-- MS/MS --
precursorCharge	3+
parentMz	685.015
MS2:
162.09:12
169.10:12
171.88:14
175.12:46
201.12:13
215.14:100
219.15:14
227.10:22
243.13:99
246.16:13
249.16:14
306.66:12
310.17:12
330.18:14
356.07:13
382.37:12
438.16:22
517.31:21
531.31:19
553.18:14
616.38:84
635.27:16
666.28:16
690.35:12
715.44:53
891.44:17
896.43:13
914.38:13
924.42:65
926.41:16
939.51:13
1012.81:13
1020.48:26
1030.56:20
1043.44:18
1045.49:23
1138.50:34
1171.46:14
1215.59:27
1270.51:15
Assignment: SRFEEFGAVDEAVVVKDR, probability 90%
Mods: none
Monoisotopic mass: 2052.0276 Da
Share of listed intensity explained: 33%
Backbone bonds with an ion: 7 of 17
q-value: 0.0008
Annotated peaks: y1 = 175.12; y4 = 517.31; y5 = 616.38; y6 = 715.44; a8 = 896.43; b8 = 924.42; y9 = 1030.56; b10 = 1138.50

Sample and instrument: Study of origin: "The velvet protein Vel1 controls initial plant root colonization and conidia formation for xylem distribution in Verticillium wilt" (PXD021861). Source organism: Verticillium dahliae JR2. Conditions of this sample: strain: JR2; material: mycelium; medium: potato dextrose medium; time: 72 h growth; extract: GFP-Trap affinity pull-down. Digestion enzyme: trypsin. Instrument = Q Exactive HF. The software merged each recognised isotope cluster into one peak at charge 1.